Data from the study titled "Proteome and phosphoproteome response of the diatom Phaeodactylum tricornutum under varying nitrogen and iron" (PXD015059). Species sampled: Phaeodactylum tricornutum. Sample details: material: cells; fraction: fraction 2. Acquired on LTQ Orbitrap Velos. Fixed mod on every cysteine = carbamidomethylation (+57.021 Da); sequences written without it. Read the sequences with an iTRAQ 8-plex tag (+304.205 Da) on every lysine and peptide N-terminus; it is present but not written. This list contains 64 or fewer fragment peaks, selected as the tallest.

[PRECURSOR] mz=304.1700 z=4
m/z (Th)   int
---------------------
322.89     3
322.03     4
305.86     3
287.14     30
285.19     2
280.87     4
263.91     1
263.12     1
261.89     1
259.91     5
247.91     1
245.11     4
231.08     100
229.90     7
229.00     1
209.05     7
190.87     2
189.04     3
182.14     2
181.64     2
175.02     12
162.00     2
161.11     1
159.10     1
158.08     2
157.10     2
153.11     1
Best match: unknown